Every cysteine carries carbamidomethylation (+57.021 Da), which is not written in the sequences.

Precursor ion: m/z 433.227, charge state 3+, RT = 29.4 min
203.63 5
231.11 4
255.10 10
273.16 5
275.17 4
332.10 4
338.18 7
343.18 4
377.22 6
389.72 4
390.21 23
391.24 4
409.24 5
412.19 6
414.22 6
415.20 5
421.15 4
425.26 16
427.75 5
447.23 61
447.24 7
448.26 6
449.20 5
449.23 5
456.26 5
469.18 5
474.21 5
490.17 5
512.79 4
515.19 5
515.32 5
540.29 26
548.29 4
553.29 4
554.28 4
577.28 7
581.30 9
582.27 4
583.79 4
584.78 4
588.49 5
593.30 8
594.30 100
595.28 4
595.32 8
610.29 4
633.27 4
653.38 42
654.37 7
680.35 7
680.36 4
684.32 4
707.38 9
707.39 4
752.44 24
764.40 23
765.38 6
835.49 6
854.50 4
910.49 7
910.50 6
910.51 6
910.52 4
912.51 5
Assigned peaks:
425.26 y3
447.24 y8-NH3^2
540.29 y4
583.79 y10-H2O^2
653.38 y5
752.44 y6
835.49 y7-H2O
910.51 y8
Top candidate: ICNGTVIDHIR
Assignment confidence: very strong
Also possible: none
Modifications: only the fixed ones | Formula: C54H92N18O17S | Monoisotopic mass: 1296.6609 Da | Explained intensity: 22% | Bonds covered: 5 of 10 | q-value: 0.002 | Protein: Aspartate carbamoyltransferase regulatory chain (pyrI, A0ABY6HV22) | Location: 18-28 | Taxon: Candidatus Lokiarchaeum | Residues whose order the peaks leave open: I1-N3, G4-T5, H9-R11

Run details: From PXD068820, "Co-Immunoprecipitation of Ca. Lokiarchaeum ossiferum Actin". Sampled organism(s): Candidatus Lokiarchaeum ossiferum. Mild formaldehyde crosslinking, detergent lysis, anti-Lokiactin or IgG magnetic-bead IP; on-bead LysC/trypsin digestion, C18 StageTips; nanoLC (Aurora C18, 60 min gradient) on timsTOF HT in DDA-PASEF mode; FragPipe label-free quantification. Sample conditions: material: formaldehyde-crosslinked cell lysate; treatment: IgG beads (control); extract: immunoprecipitation, on-bead digest. The digest was prepared with trypsin. Acquisition instrument: timsTOF HT.